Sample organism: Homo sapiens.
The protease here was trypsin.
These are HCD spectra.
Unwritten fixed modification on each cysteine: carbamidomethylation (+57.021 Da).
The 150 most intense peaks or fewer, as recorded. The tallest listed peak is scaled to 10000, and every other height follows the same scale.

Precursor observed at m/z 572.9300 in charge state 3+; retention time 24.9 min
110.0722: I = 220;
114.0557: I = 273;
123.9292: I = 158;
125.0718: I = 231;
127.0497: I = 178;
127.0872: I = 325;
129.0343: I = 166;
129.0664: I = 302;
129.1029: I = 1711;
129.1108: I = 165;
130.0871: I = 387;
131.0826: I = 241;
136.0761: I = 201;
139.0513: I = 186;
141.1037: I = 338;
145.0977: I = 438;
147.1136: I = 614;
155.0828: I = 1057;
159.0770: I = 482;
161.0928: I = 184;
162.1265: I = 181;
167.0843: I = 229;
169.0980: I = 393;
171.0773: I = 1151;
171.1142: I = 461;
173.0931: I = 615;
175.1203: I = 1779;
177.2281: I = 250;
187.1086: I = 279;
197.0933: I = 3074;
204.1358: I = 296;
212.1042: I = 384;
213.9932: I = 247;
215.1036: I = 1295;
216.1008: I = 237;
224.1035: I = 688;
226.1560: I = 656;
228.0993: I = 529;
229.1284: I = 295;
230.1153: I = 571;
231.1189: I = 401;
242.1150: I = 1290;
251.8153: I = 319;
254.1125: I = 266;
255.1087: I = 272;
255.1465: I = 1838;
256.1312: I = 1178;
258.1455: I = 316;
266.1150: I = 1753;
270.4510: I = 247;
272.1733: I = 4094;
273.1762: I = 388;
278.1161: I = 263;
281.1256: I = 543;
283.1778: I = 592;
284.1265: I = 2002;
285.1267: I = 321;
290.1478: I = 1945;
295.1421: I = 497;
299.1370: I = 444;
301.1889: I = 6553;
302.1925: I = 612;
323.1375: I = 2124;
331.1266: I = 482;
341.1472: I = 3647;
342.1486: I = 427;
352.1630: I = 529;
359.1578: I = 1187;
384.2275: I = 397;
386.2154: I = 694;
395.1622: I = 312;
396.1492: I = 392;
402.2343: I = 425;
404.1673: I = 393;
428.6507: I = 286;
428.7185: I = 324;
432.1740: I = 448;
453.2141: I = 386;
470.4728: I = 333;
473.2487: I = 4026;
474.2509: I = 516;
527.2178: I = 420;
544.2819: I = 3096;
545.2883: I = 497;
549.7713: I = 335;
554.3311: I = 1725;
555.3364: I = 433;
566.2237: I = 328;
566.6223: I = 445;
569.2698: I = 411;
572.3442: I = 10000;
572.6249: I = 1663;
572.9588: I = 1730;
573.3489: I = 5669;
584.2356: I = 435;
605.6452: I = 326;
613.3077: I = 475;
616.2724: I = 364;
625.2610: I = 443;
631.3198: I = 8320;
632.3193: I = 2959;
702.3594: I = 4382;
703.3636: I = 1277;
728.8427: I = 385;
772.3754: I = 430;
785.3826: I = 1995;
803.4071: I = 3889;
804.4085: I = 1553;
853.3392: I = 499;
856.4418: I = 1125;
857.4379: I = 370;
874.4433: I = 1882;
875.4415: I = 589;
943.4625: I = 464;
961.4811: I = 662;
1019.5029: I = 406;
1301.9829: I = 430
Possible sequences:
1. [Carbamyl]-ATSGANGPGSATASASNPR	90%
Formula: C66H109N25O29
Theoretical neutral mass: 1715.7823 Da
Matched intensity: 43%
Source protein: CREB-regulated transcription coactivator 2 (CRTC2, Q53ET0)
Species: Homo sapiens
Precursor neutral mass: 1715.768 Da
Order not shown by the fragments: A1-T2, S3-G9
Assignments: 175.12: y1, 272.17: y2, 386.22: y3, 473.25: y4, 544.28: y5, 631.32: y6, 702.36: y7, 803.41: y8, 874.44: y9, 961.48: y10, 216.10: b2, 255.15: y2-17, 613.31: y6-18, 856.44: y9-18, 428.72: y9-18^2, 943.46: y10-18, 549.77: y12-17^2, 527.22: b6-18, 127.09: int(GP-28), 129.07: int(GA), 131.08: int(SA-28), 145.10: int(AT-28), 155.08: int(GP), 159.08: int(SA), 173.09: int(AT), 212.10: int(NP), 224.10: int(PGS-18), 230.12: int(ASA), 242.12: int(PGS), 281.13: int(SNP-18), 299.14: int(SNP), 273.18: y2+i, 474.25: y4+i, 545.29: y5+i, 632.32: y6+i, 703.36: y7+i, 804.41: y8+i, 857.44: y9-18+i, 875.44: y9+i